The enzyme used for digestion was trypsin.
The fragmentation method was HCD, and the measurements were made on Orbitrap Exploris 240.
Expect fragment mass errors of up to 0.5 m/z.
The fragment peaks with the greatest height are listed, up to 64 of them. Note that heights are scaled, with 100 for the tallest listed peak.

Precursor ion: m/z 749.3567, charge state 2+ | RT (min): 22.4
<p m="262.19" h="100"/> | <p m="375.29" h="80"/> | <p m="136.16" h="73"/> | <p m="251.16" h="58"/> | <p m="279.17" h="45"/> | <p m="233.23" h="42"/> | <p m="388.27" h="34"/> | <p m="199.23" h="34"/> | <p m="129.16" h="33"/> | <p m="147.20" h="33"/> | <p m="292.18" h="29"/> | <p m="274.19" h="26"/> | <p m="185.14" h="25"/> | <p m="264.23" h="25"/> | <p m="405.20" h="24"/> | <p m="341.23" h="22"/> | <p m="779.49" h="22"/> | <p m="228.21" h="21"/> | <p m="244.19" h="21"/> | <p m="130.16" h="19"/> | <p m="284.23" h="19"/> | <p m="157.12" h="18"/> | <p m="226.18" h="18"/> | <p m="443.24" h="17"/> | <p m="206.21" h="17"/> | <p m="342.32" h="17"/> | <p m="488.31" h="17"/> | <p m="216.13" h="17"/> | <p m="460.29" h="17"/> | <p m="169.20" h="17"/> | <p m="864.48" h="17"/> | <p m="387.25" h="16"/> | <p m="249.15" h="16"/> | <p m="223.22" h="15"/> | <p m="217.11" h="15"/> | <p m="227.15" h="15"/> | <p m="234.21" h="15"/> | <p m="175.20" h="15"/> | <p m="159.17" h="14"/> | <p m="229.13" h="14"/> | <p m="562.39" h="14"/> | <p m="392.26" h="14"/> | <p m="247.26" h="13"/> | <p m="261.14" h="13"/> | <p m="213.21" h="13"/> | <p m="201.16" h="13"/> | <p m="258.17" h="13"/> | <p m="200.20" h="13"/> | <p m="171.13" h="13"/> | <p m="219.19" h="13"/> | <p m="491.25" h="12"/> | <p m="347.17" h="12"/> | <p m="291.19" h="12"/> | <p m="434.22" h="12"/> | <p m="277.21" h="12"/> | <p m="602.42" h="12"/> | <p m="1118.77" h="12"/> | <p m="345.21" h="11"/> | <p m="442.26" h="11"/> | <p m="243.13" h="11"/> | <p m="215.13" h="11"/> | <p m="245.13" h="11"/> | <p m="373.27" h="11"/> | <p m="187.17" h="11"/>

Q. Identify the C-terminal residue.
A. Lysine, K.

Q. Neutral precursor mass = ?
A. 1496.699 Da = 2 × (m/z − 1.00728).

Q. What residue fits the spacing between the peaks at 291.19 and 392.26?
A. The gap comes to 101.07. The residue that fits is threonine (T), residue mass 101.05.

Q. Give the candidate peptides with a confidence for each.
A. YSEGPSSLDGLTGSK
Posterior probability: 0.99
Other possibilities: none found

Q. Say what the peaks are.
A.
- 251.16: b2
- 233.23: b2-H2O
- 129.16: y1-H2O
- 147.20: y1
- 274.19: y3-NH3
- 488.31: y5-NH3
- 216.13: y2-H2O
- 223.22: a2
- 562.39: y6
- 392.26: y4
- 291.19: y3

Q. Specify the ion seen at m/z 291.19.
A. What appears at m/z 291.19 is y3, namely the last 3 residues (GSK), charge 1+.

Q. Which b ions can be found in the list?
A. b2.